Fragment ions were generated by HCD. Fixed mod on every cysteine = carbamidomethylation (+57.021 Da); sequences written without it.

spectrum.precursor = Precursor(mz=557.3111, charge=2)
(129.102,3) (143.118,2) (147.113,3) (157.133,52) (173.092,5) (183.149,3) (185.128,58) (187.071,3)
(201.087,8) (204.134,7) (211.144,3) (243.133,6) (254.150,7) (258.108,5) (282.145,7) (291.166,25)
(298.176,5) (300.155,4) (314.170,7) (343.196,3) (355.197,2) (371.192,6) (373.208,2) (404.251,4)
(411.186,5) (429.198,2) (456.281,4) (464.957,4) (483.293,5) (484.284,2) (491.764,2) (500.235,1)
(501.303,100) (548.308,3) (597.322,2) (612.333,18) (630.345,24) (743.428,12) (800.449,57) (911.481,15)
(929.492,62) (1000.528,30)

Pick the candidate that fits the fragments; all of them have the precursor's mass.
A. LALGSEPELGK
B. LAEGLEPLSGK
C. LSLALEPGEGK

Choice B (LAEGLEPLSGK). Ion matches (b and y): 5 for A, 13 for B and 3 for C.

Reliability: secure, 99%
Ion assignments: y5+ = 501.303 | y9+ = 929.492 | b2+ = 185.128 | y8+ = 800.449 | a2+ = 157.133 | y10+ = 1000.528 | y3+ = 291.166 | y6+ = 630.345 | y6-H2O+ = 612.333 | y9-H2O+ = 911.481 | y7+ = 743.428 | AE internal = 201.087 | y2+ = 204.134 | EGL-H2O internal = 282.145 | b3+ = 314.170 | LE internal = 243.133 | b4+ = 371.192 | AEG internal = 258.108 | y5-H2O+ = 483.293 | PLS internal = 298.176 | AE-CO internal = 173.092 | EGL internal = 300.155 | y4+ = 404.251 | y1-H2O+ = 129.102 | PL internal = 211.144 | PL-CO internal = 183.149 | EG internal = 187.071 | a4+ = 343.196 | y1+ = 147.113 | precursor-H2O++ = 548.308 | EGLE internal = 429.198 | PLSG internal = 355.197 | y10-H2O++ = 491.764